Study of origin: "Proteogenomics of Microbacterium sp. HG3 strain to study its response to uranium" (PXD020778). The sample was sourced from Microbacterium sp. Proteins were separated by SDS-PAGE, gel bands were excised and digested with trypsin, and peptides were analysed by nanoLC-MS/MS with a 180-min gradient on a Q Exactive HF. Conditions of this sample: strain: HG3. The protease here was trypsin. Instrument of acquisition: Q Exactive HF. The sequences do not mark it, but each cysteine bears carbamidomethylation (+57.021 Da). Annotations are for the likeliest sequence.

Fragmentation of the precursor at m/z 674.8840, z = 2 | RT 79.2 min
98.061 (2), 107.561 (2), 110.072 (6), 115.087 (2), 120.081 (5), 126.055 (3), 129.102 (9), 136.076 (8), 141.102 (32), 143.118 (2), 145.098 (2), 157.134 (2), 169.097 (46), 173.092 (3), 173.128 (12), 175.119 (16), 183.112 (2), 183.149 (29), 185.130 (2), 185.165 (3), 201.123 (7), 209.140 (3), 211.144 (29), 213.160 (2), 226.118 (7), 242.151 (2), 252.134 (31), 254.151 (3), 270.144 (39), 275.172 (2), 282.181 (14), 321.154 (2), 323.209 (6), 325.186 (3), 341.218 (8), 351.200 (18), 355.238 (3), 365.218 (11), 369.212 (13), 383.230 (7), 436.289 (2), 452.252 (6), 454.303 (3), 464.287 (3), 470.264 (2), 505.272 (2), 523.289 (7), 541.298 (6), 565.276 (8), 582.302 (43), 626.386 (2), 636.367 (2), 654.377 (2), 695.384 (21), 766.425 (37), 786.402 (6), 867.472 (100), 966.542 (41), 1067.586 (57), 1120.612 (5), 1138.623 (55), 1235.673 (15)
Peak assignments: 175.12 -> y1 | 582.30 -> y4 | 695.38 -> y5 | 766.43 -> y6 | 867.47 -> y7 | 966.54 -> y8 | 1067.59 -> y9 | 1138.62 -> y10 | 1235.67 -> y11 | 211.14 -> b2 | 282.18 -> b3 | 383.23 -> b4 | 654.38 -> b7 | 321.15 -> y2-NH3 | 565.28 -> y4-NH3 | 1120.61 -> y10-H2O | 365.22 -> b4-H2O | 464.29 -> b5-H2O | 636.37 -> b7-H2O | 183.15 -> a2 | 626.39 -> a7 | 141.10 -> PA-CO internal | 145.10 -> AT-CO internal | 157.13 -> AL-CO internal | 169.10 -> PA internal | 173.09 -> AT internal | 173.13 -> TV-CO internal | 183.11 -> TV-H2O internal | 185.13 -> AL internal | 201.12 -> TV internal | 252.13 -> PAT-H2O internal | 270.14 -> PAT internal | 369.21 -> PATV internal | 470.26 -> PATVT internal | 541.30 -> PATVTA internal | 120.08 -> immonium F | 136.08 -> immonium Y
ID: IPATVTALPFYR
Confidence in the match: confident, 99%
Formula: C65H101N15O16
Calculated mass: 1347.7551 Da
Share of listed intensity explained: 87%
Bond coverage: 9 of 11
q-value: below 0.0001
Stretches of unproven order: P9-Y11